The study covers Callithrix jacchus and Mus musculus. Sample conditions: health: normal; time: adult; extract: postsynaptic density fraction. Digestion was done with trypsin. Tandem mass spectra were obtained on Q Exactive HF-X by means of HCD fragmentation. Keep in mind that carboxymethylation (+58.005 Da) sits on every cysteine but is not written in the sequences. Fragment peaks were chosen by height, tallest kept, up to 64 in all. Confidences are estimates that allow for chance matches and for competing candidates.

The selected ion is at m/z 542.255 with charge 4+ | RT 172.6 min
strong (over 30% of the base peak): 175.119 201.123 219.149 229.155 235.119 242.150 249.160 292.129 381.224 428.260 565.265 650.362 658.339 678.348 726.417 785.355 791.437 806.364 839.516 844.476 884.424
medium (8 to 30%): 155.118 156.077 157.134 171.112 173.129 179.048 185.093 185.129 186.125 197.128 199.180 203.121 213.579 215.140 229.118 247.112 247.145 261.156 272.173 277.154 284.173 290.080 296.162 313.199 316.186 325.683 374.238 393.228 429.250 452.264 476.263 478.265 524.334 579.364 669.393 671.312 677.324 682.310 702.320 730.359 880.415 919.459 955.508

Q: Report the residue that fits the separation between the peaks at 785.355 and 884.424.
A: The gap amounts to 99.069; the matching residue is valine (V) at residue mass 99.068.

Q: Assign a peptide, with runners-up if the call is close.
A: ALAHYDNVICQDDPTAPHK
Confidence: very strong, 99%

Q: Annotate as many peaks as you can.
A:
a2 157.134
b2 185.129
y5^2+ 277.154
y2 284.173
y6^2+ 325.683
y3 381.224
b4 393.228
y4 452.264
y6 650.362
b6 671.312
y12-H2O^2+ 682.310
b7 785.355
y8 880.415
b8 884.424

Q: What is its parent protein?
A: Chondroitin sulfate proteoglycan 5 isoform 3 (CSPG5, A0A8J8XFY3, Callithrix jacchus), residues 503 to 521.

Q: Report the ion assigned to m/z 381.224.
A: The signal at m/z 381.224 corresponds to y3, namely the last 3 residues (PHK), charge 1+.

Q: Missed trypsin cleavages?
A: Missed cleavages: none.

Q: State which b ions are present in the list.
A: b2, b4, b6, b7 and b8.